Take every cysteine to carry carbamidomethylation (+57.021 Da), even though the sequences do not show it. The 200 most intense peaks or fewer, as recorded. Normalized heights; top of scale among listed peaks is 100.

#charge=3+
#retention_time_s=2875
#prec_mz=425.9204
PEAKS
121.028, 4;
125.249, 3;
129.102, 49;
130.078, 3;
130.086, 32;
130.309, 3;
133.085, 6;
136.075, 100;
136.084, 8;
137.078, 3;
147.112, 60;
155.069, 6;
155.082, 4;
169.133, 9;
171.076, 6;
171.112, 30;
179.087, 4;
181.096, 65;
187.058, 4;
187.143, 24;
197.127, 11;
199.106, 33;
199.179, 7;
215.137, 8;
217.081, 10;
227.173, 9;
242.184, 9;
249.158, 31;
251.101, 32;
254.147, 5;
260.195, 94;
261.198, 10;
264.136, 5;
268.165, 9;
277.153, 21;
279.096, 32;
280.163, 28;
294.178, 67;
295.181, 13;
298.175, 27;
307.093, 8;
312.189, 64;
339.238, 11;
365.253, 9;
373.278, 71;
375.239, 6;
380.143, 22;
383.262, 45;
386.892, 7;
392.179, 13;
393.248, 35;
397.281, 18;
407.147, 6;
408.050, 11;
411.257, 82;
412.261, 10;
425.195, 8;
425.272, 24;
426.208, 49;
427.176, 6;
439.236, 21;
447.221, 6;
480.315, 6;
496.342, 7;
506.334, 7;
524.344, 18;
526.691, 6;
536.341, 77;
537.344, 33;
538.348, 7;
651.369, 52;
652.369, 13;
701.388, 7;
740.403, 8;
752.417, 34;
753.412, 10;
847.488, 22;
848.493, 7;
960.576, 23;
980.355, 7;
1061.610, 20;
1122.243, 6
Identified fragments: 147.112 [y1 +K]; 260.195 [y2 +L]; 373.278 [y3 +I]; 187.143 [y3^2+]; 536.341 [y4 +Y]; 651.369 [y5 +D]; 752.417 [y6 +T]; 197.127 [b2 +VP]; 298.175 [b3 +T]; 411.257 [b4 +L]; 524.344 [b5 +L]; 129.102 [y1-H2O]; 130.086 [y1-NH3]; 242.184 [y2-H2O]; 847.488 [y7-H2O]; 960.576 [y8-H2O]; 1061.610 [y9-H2O]; 280.163 [b3-H2O]; 393.248 [b4-H2O]; 506.334 [b5-H2O]; 169.133 [a2]; 383.262 [a4]; 496.342 [a5]; 171.112 [int(PT-CO)]; 181.096 [int(PT-H2O)]; 199.106 [int(PT)]; 199.179 [int(LL-CO)]; 215.137 [int(TL)]; 217.081 [int(TD)]; 227.173 [int(LL)]; 249.158 [int(YI-CO)]; 251.101 [int(DY-CO)]; 277.153 [int(YI)]; 279.096 [int(DY)]; 294.178 [int(PTL-H2O)]; 312.189 [int(PTL)]; 380.143 [int(TDY)]; 392.179 [int(DYI)]; 425.272 [int(PTLL)]; 136.075 [Y immonium]; 137.078 [Y immonium iso1]; 261.198 [y2 iso1]; 295.181 [int(PTL-H2O) iso1]; 412.261 [b4 iso1]; 537.344 [y4 iso1]; 538.348 [y4 iso2]; 652.369 [y5 iso1]; 848.493 [y7-H2O iso1]
Best candidate: VPTLLTDYILK
Confidence: 99%
Theoretical neutral mass: 1274.7486 Da
Precursor mass error: -7.2 ppm
Bonds covered: 9 of 10
Organism: Homo sapiens
Order taken from the database: V1-P2

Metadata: The biological material was derived from Homo sapiens. Protease: trypsin. Fragment ions were generated by HCD.